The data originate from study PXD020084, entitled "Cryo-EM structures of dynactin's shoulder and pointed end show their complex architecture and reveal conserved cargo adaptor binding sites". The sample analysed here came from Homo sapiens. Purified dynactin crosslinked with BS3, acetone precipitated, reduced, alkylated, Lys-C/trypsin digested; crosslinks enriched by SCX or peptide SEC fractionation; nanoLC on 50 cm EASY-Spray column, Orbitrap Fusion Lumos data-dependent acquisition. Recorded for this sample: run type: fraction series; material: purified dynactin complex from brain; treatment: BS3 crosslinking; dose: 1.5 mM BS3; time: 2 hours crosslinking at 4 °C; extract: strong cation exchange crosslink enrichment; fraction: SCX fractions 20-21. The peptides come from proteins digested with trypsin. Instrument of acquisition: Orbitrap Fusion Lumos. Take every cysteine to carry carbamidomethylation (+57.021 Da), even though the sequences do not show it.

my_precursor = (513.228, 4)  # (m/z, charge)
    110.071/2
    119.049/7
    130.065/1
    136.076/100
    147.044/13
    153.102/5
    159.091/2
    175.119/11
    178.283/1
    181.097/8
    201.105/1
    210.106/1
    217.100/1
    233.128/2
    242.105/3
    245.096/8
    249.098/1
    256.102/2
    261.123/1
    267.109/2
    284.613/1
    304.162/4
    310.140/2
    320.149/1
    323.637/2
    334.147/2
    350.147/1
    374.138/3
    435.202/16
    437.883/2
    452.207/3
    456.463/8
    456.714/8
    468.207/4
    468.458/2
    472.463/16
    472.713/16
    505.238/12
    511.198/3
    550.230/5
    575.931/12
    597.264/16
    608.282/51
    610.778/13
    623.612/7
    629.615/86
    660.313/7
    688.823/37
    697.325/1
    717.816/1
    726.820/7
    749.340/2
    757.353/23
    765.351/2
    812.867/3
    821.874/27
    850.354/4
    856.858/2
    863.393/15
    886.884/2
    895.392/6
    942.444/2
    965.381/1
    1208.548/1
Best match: YPM(ox)EHGVVRDWNDMER
ID confidence: secure
Matched intensity: 73%
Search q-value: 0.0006
Organism: Homo sapiens
Precursor neutral mass: 2048.883 Da
Order not shown by the fragments: V8-R9, W11-N12
Labelled peaks: 110.071 immonium H, 136.076 immonium Y, 159.091 immonium W, 175.119 y1, 217.100 int PM(ox)-CO, 233.128 a2, 245.096 int PM(ox), 249.098 int EH-H2O, 261.123 b2, 267.109 int EH, 304.162 y2, 323.637 y5-H2O++, 374.138 int PM(ox)E, 435.202 y3, 472.463 y15++++, 472.713 y15++++ 13C, 505.238 y12+++, 511.198 int PM(ox)EH, 550.230 y4, 597.264 y14+++, 610.778 y9++, 629.615 y15+++, 660.313 y10++, 688.823 y11++, 757.353 y12++, 812.867 y13-H2O++, 821.874 y13++, 850.354 y6, 863.393 y14-CH4SO++, 886.884 y14-NH3++, 895.392 y14++, 965.381 y7